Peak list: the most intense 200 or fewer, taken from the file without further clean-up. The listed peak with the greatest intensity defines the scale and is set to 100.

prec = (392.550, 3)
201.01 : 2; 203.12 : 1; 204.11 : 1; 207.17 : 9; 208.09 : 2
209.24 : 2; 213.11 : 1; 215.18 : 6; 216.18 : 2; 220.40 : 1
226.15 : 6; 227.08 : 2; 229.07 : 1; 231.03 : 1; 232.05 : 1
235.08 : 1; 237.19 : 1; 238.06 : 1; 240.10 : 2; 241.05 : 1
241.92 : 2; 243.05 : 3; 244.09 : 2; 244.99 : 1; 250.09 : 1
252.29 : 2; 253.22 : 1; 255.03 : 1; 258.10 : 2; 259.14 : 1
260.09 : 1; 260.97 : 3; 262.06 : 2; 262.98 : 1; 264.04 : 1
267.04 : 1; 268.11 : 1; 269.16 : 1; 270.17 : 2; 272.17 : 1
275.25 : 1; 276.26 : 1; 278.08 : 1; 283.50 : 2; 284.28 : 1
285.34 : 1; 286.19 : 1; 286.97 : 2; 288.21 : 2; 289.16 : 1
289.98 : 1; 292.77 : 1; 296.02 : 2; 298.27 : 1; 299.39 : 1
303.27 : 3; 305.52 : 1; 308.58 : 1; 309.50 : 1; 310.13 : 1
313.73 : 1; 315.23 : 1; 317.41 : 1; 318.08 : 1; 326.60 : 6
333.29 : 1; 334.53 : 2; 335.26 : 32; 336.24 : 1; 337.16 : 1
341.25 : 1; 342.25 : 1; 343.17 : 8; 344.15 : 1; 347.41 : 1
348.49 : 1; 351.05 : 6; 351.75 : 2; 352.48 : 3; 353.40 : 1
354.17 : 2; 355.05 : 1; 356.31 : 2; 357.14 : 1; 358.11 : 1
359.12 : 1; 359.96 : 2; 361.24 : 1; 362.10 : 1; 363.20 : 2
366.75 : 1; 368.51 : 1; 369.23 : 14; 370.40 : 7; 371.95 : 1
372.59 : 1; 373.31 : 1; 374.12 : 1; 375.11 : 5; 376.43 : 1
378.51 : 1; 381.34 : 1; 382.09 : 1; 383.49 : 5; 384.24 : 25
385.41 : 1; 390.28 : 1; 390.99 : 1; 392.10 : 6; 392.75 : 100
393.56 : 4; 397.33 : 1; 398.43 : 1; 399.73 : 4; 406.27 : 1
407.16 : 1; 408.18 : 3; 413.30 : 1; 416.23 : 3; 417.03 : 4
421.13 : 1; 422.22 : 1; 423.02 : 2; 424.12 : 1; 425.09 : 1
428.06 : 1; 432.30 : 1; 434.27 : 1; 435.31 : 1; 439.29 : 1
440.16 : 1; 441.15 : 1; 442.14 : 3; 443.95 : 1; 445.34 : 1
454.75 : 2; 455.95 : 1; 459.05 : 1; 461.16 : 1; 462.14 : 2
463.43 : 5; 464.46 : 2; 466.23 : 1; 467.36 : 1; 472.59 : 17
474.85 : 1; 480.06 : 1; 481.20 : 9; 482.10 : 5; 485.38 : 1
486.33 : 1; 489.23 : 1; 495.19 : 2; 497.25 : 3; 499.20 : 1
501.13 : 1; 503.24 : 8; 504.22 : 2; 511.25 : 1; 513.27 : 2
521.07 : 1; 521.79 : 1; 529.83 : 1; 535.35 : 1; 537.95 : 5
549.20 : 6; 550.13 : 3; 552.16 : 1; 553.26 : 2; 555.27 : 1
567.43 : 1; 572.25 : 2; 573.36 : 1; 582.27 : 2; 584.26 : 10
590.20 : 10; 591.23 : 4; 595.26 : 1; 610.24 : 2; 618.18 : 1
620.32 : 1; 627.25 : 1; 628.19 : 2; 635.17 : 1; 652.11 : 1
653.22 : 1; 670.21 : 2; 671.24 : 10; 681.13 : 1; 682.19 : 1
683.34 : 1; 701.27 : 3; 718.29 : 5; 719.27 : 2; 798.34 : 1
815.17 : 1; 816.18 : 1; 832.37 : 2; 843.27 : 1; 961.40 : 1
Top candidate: unknown
Neutral mass: 1174.628 Da

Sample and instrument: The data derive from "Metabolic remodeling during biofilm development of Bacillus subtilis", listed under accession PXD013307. The sample under study is from Bacillus subtilis subsp. subtilis NCIB 3610 = ATCC 6051 = DSM 10. Conditions of this sample: strain: NCIB 3610; material: pellicle biofilm cells; time: 32 h. Protein cleavage by trypsin. These are HCD spectra. Low-resolution MS/MS; allow 0.5 m/z on fragment masses.